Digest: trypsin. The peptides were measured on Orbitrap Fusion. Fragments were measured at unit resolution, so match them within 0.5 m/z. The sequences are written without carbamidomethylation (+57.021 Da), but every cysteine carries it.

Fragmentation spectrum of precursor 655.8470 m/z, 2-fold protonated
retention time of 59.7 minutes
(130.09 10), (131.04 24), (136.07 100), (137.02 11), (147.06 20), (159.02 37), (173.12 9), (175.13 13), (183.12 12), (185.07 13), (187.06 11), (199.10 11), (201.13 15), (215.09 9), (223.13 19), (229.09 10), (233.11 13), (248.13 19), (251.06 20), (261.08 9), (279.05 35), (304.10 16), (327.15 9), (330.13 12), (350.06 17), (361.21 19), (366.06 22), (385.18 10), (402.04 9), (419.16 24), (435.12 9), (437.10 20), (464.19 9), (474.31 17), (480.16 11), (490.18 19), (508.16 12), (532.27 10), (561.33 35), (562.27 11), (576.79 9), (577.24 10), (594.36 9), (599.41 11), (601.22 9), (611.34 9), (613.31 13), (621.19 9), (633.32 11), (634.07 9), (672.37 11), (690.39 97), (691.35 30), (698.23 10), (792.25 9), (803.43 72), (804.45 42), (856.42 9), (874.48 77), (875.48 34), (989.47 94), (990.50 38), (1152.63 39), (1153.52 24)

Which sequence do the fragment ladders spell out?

The precursor ion (m/z 655.8470, charge 2+) has a neutral mass of 1309.679 Da.

y-ion ladder, read starting at the C-terminus, from H2O plus a proton (19.018):
y1 147.06: +128.04 = K/Q
y2 248.13: +101.07 = T
y3 361.21: +113.08 = L/I
y4 474.31: +113.10 = L/I
y5 561.33: +87.02 = S
y6 690.39: +129.06 = E
y7 803.43: +113.04 = L/I
y8 874.48: +71.05 = A
y9 989.47: +114.99 = D
y10 1152.63: +163.16 = Y
Step from the last y ion to MH+: 158.06 = a gap consistent with A + S, or G + T

The b series goes from the N-terminus, and its starting value is a proton (1.007):
b2 159.02: +158.01 = a gap consistent with A + S, or G + T
b4 437.10: +278.08 = a gap consistent with D + Y, or F + M, or M + M(+15.99)
b5 508.16: +71.06 = A
b6 621.19: +113.03 = L/I

What the steps support is (158.01 Da)YDALESLLT(K/Q); they leave the rest open. Mass does not tell L from I, so L stands for either.

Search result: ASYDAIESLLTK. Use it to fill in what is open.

Gap 158.01 -> AS (158.069)
Peptide mass: 1309.677 Da (calculated).

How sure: very high
Ion assignments:
* 147.06 = y1
* 248.13 = y2
* 361.21 = y3
* 474.31 = y4
* 561.33 = y5
* 690.39 = y6
* 803.43 = y7
* 874.48 = y8
* 989.47 = y9
* 1152.63 = y10
* 576.79 = y10²⁺
* 159.02 = b2
* 437.10 = b4
* 508.16 = b5
* 621.19 = b6
* 130.09 = y1-NH3
* 672.37 = y6-H2O
* 304.10 = b3-H2O
* 419.16 = b4-H2O
* 490.18 = b5-H2O
* 131.04 = a2
* 480.16 = a5
* 136.07 = immonium Y
* 562.27 = y5 iso1
* 691.35 = y6 iso1
* 804.45 = y7 iso1
* 875.48 = y8 iso1
* 990.50 = y9 iso1
* 1153.52 = y10 iso1